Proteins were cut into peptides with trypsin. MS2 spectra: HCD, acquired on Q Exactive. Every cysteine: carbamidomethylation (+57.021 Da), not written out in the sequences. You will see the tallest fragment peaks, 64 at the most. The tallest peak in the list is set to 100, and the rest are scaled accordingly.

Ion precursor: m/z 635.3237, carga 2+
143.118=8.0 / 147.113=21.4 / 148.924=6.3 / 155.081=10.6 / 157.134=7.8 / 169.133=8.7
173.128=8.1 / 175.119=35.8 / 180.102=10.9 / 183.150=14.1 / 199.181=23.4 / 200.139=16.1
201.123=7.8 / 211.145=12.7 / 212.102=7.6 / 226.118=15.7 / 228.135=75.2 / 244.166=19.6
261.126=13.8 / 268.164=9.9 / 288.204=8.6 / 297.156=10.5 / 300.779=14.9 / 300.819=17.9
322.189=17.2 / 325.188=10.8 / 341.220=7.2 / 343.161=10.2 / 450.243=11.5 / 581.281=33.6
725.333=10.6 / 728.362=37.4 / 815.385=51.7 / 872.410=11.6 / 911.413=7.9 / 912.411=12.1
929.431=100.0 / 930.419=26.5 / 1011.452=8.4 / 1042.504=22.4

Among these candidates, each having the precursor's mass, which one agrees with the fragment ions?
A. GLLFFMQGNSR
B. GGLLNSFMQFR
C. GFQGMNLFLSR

Option: B; peptide: GGLLNSFMQFR. Series b and y, matched ions: 1 for A, 10 for B and 1 for C.

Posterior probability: 99%
Ion assignments: y1 at 175.119, a3 at 200.139, b3 at 228.135, y2 at 322.189, b4 at 341.220, y3 at 450.243, y4 at 581.281, y5 at 728.362, y6 at 815.385, y7-H2O at 911.413, y7-NH3 at 912.411, y7 at 929.431, y8 at 1042.504